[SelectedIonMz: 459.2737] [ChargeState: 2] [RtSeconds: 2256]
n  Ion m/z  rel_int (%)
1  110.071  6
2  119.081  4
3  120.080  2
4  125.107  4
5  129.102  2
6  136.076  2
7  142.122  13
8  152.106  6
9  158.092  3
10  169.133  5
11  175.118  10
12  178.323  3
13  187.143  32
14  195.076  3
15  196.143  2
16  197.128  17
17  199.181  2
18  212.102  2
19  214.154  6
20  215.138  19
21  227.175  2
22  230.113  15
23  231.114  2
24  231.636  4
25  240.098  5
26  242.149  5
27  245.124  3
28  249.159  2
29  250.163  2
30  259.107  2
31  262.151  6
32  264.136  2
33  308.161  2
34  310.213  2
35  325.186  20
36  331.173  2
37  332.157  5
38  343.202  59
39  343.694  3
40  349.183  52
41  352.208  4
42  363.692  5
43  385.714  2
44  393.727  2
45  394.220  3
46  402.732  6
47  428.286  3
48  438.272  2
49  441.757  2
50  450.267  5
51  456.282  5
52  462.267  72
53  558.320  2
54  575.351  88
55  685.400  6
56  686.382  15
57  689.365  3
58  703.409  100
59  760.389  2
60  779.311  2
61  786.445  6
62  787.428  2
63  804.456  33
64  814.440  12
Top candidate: LTQLISSR
Certainty: 0.99
Lower-ranked matches: -
Calculated monoisotopic mass: 916.5342 Da | Explained intensity: 78%
Labelled peaks: y1+ 175.118, y2+ 262.151, y3+ 349.183, y4+ 462.267, y4++ 231.636, y5+ 575.351, y6+ 703.409, y6++ 352.208, y7+ 804.456, y7++ 402.732, b2+ 215.138, b4+ 456.282, y1-NH3+ 158.092, y2-NH3+ 245.124, y3-H2O+ 331.173, y3-NH3+ 332.157, y5-NH3+ 558.320, y6-H2O+ 685.400, y6-NH3+ 686.382, y6-NH3++ 343.694, y7-H2O+ 786.445, y7-NH3+ 787.428, y7-H2O++ 393.727, y7-NH3++ 394.220, b2-H2O+ 197.128, b3-H2O+ 325.186, b4-H2O+ 438.272, a2+ 187.143, a4+ 428.286, prec-H2O++ 450.267, int. LI-CO 199.181, int. TQ-H2O 212.102, int. QL-CO 214.154, int. LI 227.175, int. TQ 230.113, int. QL 242.149

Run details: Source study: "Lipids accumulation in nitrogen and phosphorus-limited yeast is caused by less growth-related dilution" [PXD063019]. Organisms in this study: Yarrowia lipolytica and Rhodotorula toruloides. Experimental condition: strain: IFO0880; material: cells; method: label-free data-dependent acquisition, Orbitrap Fusion Lumos. Protease: trypsin. Spectra were acquired by HCD fragmentation.